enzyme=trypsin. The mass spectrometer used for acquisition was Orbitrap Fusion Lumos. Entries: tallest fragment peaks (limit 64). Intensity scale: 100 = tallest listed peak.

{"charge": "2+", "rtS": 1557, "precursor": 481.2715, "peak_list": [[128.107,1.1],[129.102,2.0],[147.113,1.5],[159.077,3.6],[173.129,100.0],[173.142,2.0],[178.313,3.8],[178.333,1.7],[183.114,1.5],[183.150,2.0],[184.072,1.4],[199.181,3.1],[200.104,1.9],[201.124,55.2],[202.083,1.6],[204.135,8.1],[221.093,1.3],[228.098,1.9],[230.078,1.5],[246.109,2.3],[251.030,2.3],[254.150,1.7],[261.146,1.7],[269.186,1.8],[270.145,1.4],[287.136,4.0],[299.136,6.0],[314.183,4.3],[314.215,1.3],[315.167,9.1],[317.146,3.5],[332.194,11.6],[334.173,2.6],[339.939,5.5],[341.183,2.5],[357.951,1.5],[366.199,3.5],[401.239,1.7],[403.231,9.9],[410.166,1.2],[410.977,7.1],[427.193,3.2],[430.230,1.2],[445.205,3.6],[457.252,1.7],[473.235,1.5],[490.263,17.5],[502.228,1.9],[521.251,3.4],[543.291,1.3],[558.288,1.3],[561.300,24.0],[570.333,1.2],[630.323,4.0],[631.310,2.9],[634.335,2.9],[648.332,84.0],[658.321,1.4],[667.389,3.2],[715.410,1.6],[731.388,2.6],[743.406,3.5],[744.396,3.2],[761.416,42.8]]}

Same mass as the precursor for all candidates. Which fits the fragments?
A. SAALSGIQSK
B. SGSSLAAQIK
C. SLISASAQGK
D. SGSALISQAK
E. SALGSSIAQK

The answer is C, SLISASAQGK. For the b and y ions, the match counts are 3 for A, 1 for B, 10 for C, 2 for D and 2 for E.

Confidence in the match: confident, 99%
Ions assigned: 129.102 (y1-H2O+), 147.113 (y1+), 159.077 (int. SA), 173.129 (a2+), 183.114 (b2-H2O+), 200.104 (int. AQ), 201.124 (b2+), 204.135 (y2+), 228.098 (int. SAS-H2O), 246.109 (int. SAS), 287.136 (int. SAQ), 314.183 (y3-H2O+), 315.167 (y3-NH3+), 317.146 (int. SASA), 332.194 (y3+), 401.239 (b4+), 403.231 (y4+), 473.235 (y5-NH3+), 490.263 (y5+), 543.291 (y6-H2O+), 561.300 (y6+), 630.323 (y7-H2O+), 631.310 (y7-NH3+), 648.332 (y7+), 743.406 (y8-H2O+), 744.396 (y8-NH3+), 761.416 (y8+)